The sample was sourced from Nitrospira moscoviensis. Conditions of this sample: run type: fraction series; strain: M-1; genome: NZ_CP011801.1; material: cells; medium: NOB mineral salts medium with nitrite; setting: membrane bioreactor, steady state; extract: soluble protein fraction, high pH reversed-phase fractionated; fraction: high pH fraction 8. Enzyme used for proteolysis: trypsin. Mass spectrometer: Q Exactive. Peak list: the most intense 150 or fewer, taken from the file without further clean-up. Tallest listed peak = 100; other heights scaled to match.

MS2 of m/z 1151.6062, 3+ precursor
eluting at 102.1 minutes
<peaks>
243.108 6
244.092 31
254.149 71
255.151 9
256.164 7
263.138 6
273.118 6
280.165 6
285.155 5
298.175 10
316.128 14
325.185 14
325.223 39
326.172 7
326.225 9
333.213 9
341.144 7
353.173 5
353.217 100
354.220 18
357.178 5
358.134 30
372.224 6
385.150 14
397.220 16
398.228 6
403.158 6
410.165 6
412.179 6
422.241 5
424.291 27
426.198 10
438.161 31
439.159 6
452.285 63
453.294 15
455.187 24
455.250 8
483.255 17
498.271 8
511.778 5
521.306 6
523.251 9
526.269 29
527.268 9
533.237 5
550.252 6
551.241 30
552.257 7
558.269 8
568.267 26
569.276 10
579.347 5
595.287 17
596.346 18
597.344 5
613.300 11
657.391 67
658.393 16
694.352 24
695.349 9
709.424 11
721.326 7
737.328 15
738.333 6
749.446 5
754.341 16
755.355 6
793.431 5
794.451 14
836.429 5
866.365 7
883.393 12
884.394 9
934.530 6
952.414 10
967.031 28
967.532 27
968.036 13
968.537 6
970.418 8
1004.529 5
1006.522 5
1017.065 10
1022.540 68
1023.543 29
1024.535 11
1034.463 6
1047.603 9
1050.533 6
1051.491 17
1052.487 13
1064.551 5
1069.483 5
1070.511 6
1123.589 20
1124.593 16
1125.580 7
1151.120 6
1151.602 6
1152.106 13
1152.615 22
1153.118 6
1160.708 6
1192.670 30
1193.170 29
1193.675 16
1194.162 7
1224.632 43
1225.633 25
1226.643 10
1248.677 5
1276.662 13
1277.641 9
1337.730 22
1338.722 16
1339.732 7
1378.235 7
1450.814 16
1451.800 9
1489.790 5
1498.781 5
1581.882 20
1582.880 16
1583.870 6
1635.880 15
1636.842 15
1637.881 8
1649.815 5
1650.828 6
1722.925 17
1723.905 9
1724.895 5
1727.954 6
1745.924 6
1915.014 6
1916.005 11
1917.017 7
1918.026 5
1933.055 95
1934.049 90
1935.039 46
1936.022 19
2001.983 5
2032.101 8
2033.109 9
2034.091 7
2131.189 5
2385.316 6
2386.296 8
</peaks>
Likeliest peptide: DGANPIWESVPGVVVPLSGQLITTPMHPNISVK (99%)
Elemental formula: C156H250N40O46S
Mass error: -6.0 ppm
Share of listed intensity explained: 69%
Backbone bonds with an ion: 21 of 32
Measured neutral mass: 3451.797 Da
Termini: one end was not made by the enzyme
Residues the ladder does not order: D1-A3, P11-V13, P16-L17, G19-Q20, P25-M26, P28-I30, S31-K33
Fragment matches: 243.108 [int(GAN)], 244.092 [b3], 254.149 [int(VPG)], 255.151 [int(VPG) 13C], 256.164 [int(GVV)], 273.118 [int(SGQ)], 280.165 [int(PLS-H2O)], 298.175 [int(PLS)], 316.128 [int(WE)], 325.185 [int(NPI)], 333.213 [y3], 353.217 [int(VPGV)], 354.220 [int(VPGV) 13C], 358.134 [b4], 385.150 [int(WES-H2O)], 397.220 [int(PIW)], 403.158 [int(WES)], 438.161 [b5-NH3], 452.285 [int(PGVVV)], 455.187 [b5], 483.255 [int(PLSGQ)], 511.778 [y9^2], 526.269 [int(PIWE)], 527.268 [int(PIWE) 13C], 551.241 [b6-NH3], 568.267 [b6], 613.300 [int(PIWES)], 657.391 [y6], 658.393 [y6 13C], 737.328 [b7-NH3], 738.333 [b7-NH3 13C], 754.341 [b7], 794.451 [y7], 866.365 [b8-NH3], 883.393 [b8], 884.394 [b8 13C], 952.414 [b9-H2O], 967.031 [y18^2], 967.532 [y18^2 13C], 968.036 [y18^2 13C2], 968.537 [y18^2 13C3], 970.418 [b9], 1004.529 [y9-H2O], 1022.540 [y9], 1023.543 [y9 13C], 1051.491 [b10-H2O], 1052.487 [b10-H2O 13C], 1069.483 [b10], 1123.589 [y10], 1124.593 [y10 13C], 1151.602 [prec^3], 1192.670 [y23^2], 1193.170 [y23^2 13C], 1193.675 [y23^2 13C2], 1224.632 [y11], 1225.633 [y11 13C], 1226.643 [y11 13C2], 1337.730 [y12], 1338.722 [y12 13C], 1339.732 [y12 13C2], 1450.814 [y13], 1635.880 [y15], 1722.925 [y16], 1916.005 [y18-NH3], 1917.017 [y18-NH3 13C], 1918.026 [y18-NH3 13C2], 1933.055 [y18], 1934.049 [y18 13C], 1935.039 [y18 13C2], 2032.101 [y19], 2033.109 [y19 13C], 2131.189 [y20]